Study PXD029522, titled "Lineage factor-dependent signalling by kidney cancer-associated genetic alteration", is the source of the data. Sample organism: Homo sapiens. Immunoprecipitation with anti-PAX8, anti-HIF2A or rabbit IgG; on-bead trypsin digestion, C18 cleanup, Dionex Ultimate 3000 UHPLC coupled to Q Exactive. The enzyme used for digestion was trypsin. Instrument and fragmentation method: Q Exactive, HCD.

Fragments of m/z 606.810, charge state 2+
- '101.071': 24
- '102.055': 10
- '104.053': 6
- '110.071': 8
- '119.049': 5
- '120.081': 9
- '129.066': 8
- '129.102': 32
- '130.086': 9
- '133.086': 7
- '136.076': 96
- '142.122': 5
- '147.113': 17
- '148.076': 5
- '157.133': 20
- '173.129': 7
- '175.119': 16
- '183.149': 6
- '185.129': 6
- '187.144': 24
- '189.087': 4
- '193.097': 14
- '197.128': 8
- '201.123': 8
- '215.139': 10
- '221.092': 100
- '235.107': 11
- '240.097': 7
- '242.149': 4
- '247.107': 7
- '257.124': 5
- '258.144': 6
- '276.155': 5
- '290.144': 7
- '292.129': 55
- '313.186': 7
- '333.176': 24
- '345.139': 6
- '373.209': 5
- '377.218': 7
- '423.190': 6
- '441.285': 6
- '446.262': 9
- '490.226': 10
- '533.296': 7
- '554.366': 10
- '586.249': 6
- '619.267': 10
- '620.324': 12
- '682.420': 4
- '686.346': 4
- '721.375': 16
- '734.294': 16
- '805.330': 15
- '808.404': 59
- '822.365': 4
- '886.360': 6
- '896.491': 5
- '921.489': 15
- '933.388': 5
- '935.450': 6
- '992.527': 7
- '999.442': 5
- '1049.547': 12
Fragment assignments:
147.113	y1
276.155	y2
333.176	y3
446.262	y4
533.296	y5
620.324	y6
721.375	y7
808.404	y8
921.489	y9
992.527	y10
1049.547	y11
221.092	b2
292.129	b3
129.102	y1-H2O
130.086	y1-NH3
258.144	y2-H2O
193.097	a2
101.071	int GA-CO
129.066	int GA
157.133	int AI-CO
173.129	int IS-CO
185.129	int AI
189.087	int ST
201.123	int IS
242.149	int GAI
373.209	int AIST
102.055	imm. E
136.076	imm. Y
Best hit: YGAISTSSLGEK
Est. probability: 0.99
Competing matches: n/a
Species: Homo sapiens | Observed mass: 1211.605 Da | Order not shown by the fragments: none